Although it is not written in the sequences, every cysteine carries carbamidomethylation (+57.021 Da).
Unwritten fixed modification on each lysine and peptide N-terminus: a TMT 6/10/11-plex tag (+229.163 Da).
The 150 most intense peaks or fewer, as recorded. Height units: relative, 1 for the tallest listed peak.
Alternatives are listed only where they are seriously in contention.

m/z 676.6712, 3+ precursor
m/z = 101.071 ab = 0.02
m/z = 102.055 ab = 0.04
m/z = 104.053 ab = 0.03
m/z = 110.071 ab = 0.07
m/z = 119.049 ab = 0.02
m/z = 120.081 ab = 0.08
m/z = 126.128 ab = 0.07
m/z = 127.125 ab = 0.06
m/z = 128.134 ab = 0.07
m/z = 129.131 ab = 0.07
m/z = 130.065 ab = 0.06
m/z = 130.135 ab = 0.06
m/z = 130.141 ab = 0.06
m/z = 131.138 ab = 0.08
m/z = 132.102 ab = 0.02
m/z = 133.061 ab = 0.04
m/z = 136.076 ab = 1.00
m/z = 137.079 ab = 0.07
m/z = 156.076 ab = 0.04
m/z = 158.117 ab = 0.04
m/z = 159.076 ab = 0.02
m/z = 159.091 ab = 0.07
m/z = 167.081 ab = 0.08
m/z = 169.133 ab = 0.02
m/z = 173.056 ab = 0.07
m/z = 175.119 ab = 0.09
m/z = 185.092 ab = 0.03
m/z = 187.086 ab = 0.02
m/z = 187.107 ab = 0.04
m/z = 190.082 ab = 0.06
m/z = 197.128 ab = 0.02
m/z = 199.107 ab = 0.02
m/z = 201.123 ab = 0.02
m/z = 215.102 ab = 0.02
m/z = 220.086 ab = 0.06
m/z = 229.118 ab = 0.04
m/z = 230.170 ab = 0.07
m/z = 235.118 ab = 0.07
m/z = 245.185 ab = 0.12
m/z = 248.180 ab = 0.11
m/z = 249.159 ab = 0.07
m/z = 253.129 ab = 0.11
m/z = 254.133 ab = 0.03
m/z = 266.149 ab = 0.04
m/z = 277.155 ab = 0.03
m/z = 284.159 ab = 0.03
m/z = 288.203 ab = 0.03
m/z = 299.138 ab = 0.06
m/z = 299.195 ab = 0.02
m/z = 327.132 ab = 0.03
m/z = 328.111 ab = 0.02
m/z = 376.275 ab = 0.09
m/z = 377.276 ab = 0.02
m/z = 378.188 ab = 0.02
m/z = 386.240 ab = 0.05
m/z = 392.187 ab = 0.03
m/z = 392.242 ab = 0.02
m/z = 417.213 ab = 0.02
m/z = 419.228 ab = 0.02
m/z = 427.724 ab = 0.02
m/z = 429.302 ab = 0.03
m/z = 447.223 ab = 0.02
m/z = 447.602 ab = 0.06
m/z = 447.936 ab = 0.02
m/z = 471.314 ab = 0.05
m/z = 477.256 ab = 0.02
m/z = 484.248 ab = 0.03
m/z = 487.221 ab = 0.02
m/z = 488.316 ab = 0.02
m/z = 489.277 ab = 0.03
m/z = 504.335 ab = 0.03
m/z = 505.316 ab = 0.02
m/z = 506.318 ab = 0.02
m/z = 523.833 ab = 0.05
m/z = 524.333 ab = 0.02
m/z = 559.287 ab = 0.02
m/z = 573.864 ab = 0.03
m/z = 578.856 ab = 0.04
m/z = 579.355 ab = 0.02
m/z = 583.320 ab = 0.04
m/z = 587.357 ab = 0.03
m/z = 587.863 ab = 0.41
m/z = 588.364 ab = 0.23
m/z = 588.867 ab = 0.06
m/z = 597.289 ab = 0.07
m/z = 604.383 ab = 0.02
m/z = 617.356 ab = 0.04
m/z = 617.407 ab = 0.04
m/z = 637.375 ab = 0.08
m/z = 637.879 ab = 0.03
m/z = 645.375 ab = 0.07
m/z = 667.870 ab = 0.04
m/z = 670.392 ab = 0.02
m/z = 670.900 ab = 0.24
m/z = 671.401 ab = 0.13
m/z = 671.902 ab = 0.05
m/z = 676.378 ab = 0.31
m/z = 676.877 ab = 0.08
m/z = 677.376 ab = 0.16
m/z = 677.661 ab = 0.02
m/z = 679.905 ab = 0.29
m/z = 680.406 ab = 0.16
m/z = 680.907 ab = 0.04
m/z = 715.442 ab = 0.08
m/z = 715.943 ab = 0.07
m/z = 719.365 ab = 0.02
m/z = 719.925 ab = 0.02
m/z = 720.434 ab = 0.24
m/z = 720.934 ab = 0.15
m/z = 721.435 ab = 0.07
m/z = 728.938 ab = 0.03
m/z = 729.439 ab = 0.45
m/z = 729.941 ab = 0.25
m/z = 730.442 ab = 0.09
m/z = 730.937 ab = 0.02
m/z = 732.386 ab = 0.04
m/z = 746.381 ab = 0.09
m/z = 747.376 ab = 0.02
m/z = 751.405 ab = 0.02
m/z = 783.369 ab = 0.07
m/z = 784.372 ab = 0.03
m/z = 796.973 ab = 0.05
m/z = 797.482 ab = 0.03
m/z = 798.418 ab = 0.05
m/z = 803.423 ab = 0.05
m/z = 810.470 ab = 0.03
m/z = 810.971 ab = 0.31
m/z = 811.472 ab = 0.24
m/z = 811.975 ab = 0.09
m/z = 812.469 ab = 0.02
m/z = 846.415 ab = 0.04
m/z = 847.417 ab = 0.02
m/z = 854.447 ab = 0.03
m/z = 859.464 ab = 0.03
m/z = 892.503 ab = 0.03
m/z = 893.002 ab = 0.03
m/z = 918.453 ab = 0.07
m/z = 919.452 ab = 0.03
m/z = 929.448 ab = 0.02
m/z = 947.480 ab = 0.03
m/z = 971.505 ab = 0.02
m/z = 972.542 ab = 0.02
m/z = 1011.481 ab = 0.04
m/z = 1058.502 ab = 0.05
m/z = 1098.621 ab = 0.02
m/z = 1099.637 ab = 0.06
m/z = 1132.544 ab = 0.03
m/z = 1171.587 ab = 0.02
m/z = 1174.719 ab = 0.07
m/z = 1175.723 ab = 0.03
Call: M[+15.9949]YGWLDVDADETVLR [good]
Monoisotopic mass: 2026.9873 Da | Precursor mass error: +2.2 ppm | Explained intensity: 23% | Cleavages seen: 11 of 14 | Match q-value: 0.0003 | Measured neutral mass: 2026.992 Da | Termini: one end was not made by the enzyme | Order taken from the database: M1-G3, T12-V13
Peak identities:
imm Y	136.076
y1	175.119
tag reporter	131.138
cleaved tag	230.170
tag reporter	128.134
tag reporter	129.131
b3	597.289
imm Y M+1	137.079
y8	918.453
b4	783.369
imm W	159.091
tag reporter	126.128
tag reporter	127.125
tag reporter	130.135
tag reporter	130.141
y7	803.423
imm E	102.055
y6	732.386
y5	617.356
b6	1011.481
y2	288.203
y8 M+1	919.452
b4 M+1	784.372
y10	1132.544
imm M	104.053
b6-CH4SO	947.480
y4	488.316
b4-CH4SO	719.365

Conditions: The analysed material came from Oceanidesulfovibrio marinus. Recorded for this sample: run type: fraction series; strain: CS1; material: cells. Peptides were generated by digestion with trypsin. Data were collected with HCD fragmentation on Q Exactive Plus.